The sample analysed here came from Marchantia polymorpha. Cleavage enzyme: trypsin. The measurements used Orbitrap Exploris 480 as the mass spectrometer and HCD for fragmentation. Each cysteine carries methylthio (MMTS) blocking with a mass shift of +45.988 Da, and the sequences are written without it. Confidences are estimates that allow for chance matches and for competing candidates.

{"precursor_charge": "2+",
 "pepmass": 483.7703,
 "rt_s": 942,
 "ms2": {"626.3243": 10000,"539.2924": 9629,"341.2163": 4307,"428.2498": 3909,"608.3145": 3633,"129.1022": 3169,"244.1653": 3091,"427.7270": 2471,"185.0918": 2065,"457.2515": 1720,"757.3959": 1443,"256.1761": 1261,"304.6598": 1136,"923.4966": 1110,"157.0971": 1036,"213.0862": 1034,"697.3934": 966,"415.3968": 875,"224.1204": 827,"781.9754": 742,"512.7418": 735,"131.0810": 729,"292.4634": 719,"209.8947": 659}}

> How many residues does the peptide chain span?
The peptide is 9 residues long.

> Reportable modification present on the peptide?
No modifications to list.

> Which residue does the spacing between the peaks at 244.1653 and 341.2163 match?
The gap equals 97.0510 and corresponds to proline (P), which has a residue mass of 97.0528.

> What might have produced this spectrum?
RVPADSPPK (99%)

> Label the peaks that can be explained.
[(129.1022, "y1-H2O"), (157.0971, "int. SP-CO"), (185.0918, "int. SP"), (244.1653, "y2"), (256.1761, "b2"), (304.6598, "b6-H2O++"), (341.2163, "y3"), (428.2498, "y4"), (539.2924, "b5"), (608.3145, "b6-H2O"), (626.3243, "b6")]

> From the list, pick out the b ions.
b2, b5 and b6.

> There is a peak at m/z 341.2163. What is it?
It is y3 at m/z 341.2163: the last 3 residues (PPK), charge 1+.

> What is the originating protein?
IST1-like protein (AXG93_2528s1700, A0A176WPP9), residues 357 to 365; it is shared, with other genes numbering 1.

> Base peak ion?
What appears at m/z 626.3243 is b6, namely the first 6 residues (RVPADS), charge 1+.